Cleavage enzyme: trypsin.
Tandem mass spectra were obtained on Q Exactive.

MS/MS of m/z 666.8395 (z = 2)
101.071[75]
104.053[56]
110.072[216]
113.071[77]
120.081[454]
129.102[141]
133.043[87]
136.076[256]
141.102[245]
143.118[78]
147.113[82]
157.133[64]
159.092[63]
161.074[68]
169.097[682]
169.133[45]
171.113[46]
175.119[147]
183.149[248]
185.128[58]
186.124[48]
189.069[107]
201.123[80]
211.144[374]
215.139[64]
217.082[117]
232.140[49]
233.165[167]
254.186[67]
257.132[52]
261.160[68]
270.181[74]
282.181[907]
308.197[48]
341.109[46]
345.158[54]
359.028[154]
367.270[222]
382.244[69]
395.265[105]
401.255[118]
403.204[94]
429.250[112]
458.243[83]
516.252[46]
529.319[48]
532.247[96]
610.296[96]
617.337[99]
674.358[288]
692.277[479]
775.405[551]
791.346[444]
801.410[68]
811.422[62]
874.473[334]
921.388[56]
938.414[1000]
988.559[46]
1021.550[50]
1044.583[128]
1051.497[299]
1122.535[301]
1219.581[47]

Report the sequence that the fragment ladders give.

Since the precursor at m/z 666.8395 has charge 2+, its neutral mass is 1331.664 Da.

For the y series, read from the C-terminus and start from water plus a proton (19.018):
y1 175.119: +156.101 = R
y3 403.204: +228.085 = perhaps M + P, or N + N (order unknown)
y4 532.247: +129.043 = E
y5 692.277: +160.030 = C(+57.02)
y6 791.346: +99.069 = V
y7 938.414: +147.068 = F
y8 1051.497: +113.083 = L/I
y9 1122.535: +71.038 = A
y10 1219.581: +97.046 = P
Spacing between the final y ion and MH+: 113.09 = L/I

Start at 1.007 (a proton) and follow the b series from the N-terminus:
b2 211.144: +210.137 = perhaps L/I + P (order unknown)
b3 282.181: +71.037 = A
b4 395.265: +113.084 = L/I

Putting the steps together: LPALFVC[Carbamidomethyl]E<gap 228.085>R. This is not a full sequence. Each L may be isoleucine.

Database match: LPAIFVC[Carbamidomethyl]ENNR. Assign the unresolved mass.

The gap of 228.085 is NN, calculated 228.086.
The whole peptide comes to 1331.666 Da, against 1331.664 measured.

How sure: confident, 99%
Assignments: 120.081 imm. F, 133.043 imm. C(cam), 141.102 int PA-CO, 157.133 int AI-CO, 169.097 int PA, 175.119 y1, 183.149 a2, 185.128 int AI, 211.144 b2, 233.165 int IF-CO, 254.186 a3, 261.160 int IF, 282.181 b3, 367.270 a4, 395.265 b4, 403.204 y3, 429.250 int PAIF, 532.247 y4, 610.296 y10²⁺, 692.277 y5, 791.346 y6, 921.388 y7-NH3, 938.414 y7, 1051.497 y8, 1122.535 y9, 1219.581 y10